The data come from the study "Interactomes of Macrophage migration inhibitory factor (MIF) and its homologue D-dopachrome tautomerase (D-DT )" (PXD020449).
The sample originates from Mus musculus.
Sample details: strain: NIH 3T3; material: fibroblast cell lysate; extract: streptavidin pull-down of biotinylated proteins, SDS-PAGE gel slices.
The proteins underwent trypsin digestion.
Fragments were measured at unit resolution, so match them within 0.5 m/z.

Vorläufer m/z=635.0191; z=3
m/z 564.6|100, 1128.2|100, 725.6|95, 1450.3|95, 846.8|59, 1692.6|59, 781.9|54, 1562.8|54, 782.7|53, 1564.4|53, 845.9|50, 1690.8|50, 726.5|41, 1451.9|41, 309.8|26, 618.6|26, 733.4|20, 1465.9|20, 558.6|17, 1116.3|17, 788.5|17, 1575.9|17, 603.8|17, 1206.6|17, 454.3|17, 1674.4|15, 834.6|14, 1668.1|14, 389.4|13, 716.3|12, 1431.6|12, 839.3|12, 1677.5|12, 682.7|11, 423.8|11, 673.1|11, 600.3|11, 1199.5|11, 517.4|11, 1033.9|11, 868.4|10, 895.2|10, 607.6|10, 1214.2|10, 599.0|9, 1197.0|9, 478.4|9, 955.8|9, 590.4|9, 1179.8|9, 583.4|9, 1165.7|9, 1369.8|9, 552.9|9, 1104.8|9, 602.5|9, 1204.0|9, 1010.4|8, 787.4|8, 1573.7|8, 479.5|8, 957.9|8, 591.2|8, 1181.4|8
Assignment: VLKISEEEELDTKLTR
Estimated probability: 0.99
Close rivals: nothing close
Mods: none
Molecular formula: C82H143N21O30
Calculated mass: 1902.0310 Da
Explained intensity: 34%
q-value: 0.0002
Protein: Astrocytic phosphoprotein PEA-15 (Pea15, Q62048)
Protein positions: 86-101
Observed mass: 1902.035 Da
Residues whose order the peaks leave open: V1-L2, S5-E7, K13-R16
Peak annotations:
* 517.4 = y4
* 309.8 = y5^2+
* 733.4 = y6
* 423.8 = y7^2+
* 552.9 = y9^2+
* 725.6 = y12^2+
* 1562.8 = y13
* 781.9 = y13^2+
* 1690.8 = y14
* 845.9 = y14^2+
* 564.6 = y14^3+
* 454.3 = b4
* 1431.6 = y12-18
* 716.3 = y12-18^2+ or y6-17